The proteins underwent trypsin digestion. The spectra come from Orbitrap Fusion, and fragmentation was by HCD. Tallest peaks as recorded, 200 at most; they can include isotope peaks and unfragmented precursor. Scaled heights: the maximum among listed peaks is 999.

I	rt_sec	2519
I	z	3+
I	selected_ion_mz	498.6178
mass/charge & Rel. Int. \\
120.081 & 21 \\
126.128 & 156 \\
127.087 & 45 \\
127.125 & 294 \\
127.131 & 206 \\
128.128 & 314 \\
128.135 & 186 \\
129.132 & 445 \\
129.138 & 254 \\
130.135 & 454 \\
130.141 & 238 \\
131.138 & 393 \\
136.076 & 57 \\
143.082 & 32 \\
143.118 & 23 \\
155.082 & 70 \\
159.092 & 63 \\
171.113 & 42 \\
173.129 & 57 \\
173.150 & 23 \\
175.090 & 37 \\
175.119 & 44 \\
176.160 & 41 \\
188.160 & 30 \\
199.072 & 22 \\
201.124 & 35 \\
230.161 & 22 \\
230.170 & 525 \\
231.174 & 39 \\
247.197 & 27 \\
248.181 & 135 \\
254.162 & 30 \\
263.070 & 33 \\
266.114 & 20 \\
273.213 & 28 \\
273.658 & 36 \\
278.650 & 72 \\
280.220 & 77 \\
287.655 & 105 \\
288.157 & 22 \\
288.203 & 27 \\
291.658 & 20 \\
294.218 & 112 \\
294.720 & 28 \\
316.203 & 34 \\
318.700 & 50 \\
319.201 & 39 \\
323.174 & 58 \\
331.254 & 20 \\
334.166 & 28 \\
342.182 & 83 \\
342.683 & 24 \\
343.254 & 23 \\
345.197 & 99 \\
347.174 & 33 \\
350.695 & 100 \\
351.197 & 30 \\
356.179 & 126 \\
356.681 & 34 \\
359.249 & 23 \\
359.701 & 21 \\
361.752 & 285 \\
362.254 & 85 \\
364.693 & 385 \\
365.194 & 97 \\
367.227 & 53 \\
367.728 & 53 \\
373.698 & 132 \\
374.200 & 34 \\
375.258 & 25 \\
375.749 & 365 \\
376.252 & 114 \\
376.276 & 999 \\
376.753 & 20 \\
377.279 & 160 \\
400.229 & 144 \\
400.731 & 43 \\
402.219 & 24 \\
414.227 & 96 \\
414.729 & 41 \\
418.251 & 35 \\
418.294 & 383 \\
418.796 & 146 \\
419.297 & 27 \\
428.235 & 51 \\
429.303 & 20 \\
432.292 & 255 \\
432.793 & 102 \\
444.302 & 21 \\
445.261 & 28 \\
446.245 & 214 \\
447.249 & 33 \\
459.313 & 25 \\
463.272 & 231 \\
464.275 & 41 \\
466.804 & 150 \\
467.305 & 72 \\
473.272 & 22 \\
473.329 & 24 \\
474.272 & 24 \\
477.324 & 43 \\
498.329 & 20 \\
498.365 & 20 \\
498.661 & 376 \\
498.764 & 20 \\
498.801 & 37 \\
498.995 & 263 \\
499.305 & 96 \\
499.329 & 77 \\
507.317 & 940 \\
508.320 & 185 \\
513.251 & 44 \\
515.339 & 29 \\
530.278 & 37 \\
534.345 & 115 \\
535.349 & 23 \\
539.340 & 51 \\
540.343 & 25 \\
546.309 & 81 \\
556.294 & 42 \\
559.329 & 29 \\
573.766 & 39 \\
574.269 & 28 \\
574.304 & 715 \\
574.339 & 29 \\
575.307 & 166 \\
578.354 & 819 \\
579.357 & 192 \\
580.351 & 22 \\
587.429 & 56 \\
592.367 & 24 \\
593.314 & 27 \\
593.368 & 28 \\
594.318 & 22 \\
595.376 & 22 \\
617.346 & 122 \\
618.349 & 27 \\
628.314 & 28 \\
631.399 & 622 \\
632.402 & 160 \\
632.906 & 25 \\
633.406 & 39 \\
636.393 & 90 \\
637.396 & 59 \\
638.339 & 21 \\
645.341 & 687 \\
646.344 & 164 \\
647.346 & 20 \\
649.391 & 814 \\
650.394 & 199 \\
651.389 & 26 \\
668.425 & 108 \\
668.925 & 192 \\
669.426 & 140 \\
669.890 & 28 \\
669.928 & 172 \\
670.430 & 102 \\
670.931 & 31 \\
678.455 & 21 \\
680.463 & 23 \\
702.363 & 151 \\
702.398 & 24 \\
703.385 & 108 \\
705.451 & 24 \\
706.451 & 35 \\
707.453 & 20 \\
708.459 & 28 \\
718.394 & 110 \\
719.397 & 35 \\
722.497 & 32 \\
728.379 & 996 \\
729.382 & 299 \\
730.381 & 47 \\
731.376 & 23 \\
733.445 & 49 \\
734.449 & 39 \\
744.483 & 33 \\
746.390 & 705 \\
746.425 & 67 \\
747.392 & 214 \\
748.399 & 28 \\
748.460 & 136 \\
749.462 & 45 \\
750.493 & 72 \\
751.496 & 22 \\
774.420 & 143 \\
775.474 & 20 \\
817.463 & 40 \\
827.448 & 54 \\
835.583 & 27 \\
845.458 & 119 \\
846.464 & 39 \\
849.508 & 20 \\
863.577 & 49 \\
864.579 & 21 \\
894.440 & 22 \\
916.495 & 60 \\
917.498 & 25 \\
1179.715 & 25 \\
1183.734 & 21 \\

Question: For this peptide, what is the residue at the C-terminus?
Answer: Residue: lysine (K).

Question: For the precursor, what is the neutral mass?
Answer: 1492.832 Da, found by subtracting 1.00728 from the m/z and multiplying the difference by 3.

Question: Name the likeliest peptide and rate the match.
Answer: (+229.16)-DTQATVAAMK(+229.16) (almost certain)

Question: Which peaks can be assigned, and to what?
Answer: 126.128 reporter; 127.125 reporter; 127.131 reporter; 128.128 reporter; 128.135 reporter; 129.132 reporter; 129.138 reporter; 130.135 reporter; 130.141 reporter; 131.138 reporter; 143.082 internal-AA; 143.118 internal-VA-CO; 171.113 internal-VA; 173.129 internal-TV-CO; 201.124 internal-TV; 230.170 cleaved tag; 231.174 cleaved tag isotope; 254.162 y2 2+; 345.197 b1; 359.249 y1-NH3; 376.276 y1; 377.279 y1 isotope; 418.251 a2; 428.235 b2-H2O; 446.245 b2; 447.249 b2 isotope; 507.317 y2; 508.320 y2 isotope; 546.309 a3; 556.294 b3-H2O; 574.304 b3; 575.307 b3 isotope; 578.354 y3; 579.357 y3 isotope; 617.346 a4; 618.349 a4 isotope; 628.314 b4-NH3; 645.341 b4; 646.344 b4 isotope; 647.346 b4 2nd isotope; 649.391 y4; 650.394 y4 isotope; 718.394 a5; 719.397 a5 isotope; 728.379 b5-H2O; 729.382 b5-H2O isotope; 730.381 b5-H2O 2nd isotope; 746.390 b5; 747.392 b5 isotope; 748.399 b5 2nd isotope; 748.460 y5; 749.462 y5 isotope; 817.463 a6; 827.448 b6-H2O; 845.458 b6; 846.464 b6 isotope; 849.508 y6; 916.495 b7; 917.498 b7 isotope

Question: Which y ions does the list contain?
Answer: y1, y2, y3, y4, y5 and y6.